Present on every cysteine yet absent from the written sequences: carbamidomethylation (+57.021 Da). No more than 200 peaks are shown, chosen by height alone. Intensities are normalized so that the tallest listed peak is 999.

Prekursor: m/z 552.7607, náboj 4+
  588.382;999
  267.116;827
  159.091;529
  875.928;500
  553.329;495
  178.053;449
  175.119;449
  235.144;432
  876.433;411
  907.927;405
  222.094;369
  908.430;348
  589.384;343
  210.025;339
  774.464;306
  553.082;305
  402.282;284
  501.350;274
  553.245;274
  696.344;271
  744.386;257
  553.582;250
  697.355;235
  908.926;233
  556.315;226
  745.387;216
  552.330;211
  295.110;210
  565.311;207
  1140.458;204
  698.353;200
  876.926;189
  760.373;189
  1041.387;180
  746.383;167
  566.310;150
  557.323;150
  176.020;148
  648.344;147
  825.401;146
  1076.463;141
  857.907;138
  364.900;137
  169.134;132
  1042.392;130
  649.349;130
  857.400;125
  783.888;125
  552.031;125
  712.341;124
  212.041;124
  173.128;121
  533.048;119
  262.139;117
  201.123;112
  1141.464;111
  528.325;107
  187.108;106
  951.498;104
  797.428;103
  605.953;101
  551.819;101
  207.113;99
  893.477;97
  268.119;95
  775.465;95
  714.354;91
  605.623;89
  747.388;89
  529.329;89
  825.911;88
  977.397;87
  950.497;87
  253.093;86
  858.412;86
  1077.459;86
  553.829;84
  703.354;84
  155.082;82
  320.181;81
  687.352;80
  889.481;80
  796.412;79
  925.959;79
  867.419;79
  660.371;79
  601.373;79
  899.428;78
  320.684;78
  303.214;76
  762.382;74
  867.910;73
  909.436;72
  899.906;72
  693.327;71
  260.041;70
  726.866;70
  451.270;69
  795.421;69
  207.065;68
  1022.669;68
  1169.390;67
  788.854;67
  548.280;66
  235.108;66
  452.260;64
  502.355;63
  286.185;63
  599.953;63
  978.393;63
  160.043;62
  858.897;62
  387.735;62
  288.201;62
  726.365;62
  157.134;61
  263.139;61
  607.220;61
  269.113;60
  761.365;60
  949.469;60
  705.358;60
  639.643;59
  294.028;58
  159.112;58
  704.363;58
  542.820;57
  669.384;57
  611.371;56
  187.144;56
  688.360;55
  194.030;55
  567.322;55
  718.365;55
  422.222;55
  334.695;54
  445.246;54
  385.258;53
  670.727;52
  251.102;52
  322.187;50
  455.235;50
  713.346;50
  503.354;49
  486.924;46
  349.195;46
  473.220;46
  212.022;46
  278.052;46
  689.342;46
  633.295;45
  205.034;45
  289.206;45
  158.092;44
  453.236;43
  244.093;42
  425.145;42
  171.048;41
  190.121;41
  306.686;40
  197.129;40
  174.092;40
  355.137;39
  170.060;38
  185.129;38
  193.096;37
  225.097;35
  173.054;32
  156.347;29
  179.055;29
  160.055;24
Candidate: MYVTM(+15.99)DRYENDWSVVKR (very high, 99%)
PTMs: oxidation on M5
Molecular formula: C96H146N26O30S2
Share of listed intensity explained: 37%
Neutral mass: 2207.014 Da
Labelled peaks:
ion	m/z
y1+	175.119
y2+	303.214
y3+	402.282
y4+	501.350
y5+	588.382
y6+	774.464
y6++	387.735
y7+	889.481
y7++	445.246
y11++	726.365
y12++	783.888
y13++	857.400
y14++	907.927
y14+++	605.623
b2+	295.110
b8+	1076.463
y1-NH3+	158.092
y2-NH3+	286.185
y3-NH3+	385.258
y13-CH4SO++	825.401
y14-CH4SO++	875.928
y14-NH3++	899.428
a2+	267.116
imm. W	159.091
a2+ M+1	268.119
y4+ M+1	502.355
y5+ M+1	589.384
y14+++ M+1	605.953
y11++ M+1	726.866
y6+ M+1	775.465
y13++ M+1	857.907
y13++ M+2	858.412
y14-CH4SO++ M+1	876.433
y14++ M+1	908.430
y14++ M+2	908.926
y14++ M+3	909.436
b8+ M+1	1077.459

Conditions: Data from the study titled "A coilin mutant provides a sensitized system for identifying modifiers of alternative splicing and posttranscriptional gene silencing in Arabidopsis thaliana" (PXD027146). This sample is of Arabidopsis thaliana origin. Sample details: strain: Col-0; material: seedlings; time: 2 weeks old. Proteins were subjected to digestion with trypsin. MS instrument: Q Exactive | fragmentation: HCD.